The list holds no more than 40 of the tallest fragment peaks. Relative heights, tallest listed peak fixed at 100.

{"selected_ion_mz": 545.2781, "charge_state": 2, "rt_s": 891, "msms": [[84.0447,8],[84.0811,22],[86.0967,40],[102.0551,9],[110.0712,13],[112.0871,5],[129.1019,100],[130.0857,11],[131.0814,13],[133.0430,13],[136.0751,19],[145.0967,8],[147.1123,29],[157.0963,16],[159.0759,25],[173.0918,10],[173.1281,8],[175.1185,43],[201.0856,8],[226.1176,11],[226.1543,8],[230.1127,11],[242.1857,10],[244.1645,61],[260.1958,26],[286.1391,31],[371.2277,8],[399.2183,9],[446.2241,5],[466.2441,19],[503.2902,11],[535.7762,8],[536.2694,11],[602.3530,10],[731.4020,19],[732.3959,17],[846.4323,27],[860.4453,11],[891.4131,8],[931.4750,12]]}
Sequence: SAAEEVEKAR
Probability: 99%
Modified residues: none
Bonds covered: 5 of 9
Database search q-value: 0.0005
From protein: dihydropyrimidinase (A0A7M7G4Q6)
Measured neutral mass: 1088.542 Da
Residues whose order the peaks leave open: S1-A2, E5-V6, E7-A9
Marked peaks: 175.1185 y1, 159.0759 b2, 84.0811 immonium K-NH3, 731.4020 y6, 466.2441 y8^2, 131.0814 a2, 931.4750 y8, 503.2902 y4, 536.2694 precursor-H2O^2, 860.4453 y7, 230.1127 b3, 102.0551 immonium E, 84.0447 immonium E-H2O, 112.0871 immonium R-NH3

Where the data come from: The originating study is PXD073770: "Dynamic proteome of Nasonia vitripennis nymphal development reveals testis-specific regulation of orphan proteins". Material from Nasonia vitripennis was analysed. Proteins were proteolysed with trypsin. Spectra from Q Exactive HF.